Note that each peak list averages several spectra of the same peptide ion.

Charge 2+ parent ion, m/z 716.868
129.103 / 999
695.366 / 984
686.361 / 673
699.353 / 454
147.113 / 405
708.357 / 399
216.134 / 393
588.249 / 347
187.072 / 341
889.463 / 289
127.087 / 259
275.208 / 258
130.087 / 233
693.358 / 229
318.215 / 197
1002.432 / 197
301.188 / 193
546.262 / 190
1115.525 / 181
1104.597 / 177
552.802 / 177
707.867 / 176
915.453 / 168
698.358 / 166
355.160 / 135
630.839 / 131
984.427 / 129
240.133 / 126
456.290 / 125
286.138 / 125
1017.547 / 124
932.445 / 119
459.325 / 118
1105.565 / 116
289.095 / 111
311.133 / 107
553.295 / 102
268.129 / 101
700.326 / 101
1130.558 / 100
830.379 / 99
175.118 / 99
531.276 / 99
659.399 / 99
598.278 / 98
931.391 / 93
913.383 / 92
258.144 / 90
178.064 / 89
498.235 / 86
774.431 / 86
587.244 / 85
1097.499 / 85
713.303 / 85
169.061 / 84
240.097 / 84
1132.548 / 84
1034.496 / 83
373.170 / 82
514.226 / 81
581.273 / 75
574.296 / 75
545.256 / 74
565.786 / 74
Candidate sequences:
  EGVSKDDAEALK(carb)K - 98%
PTMs: carbamylation on K12; Formula: C59H101N17O24; Share of listed intensity explained: 42%; Source protein: Large ribosomal subunit protein bL12 (rplL, P0A7K2); Residues: 97-109; Protein's organism: Escherichia coli; Order not fixed by the main ion series: E1-G2, D6-E9
Assignments: 129.103 y1-H2O, 130.087 y1-NH3, 147.113 y1, 169.061 b2-H2O, 187.072 b2, 258.144 a3, 268.129 b3-H2O, 286.138 b3, 301.188 y2-NH3, 318.215 y2, 355.160 b4-H2O, 373.170 b4, 565.786 y10-NH3++, 574.296 y10++, 598.278 b6-H2O, 707.867 p-H2O++, 708.357 p-NH3++, 713.303 b7-H2O, 913.383 b9-H2O, 915.453 y8-NH3, 931.391 b9, 932.445 y8, 984.427 b10-H2O, 1002.432 b10, 1097.499 b11-H2O, 1115.525 b11, 1130.558 y10-NH3

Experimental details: Organism of origin: Escherichia coli. Fragmentation mode: HCD.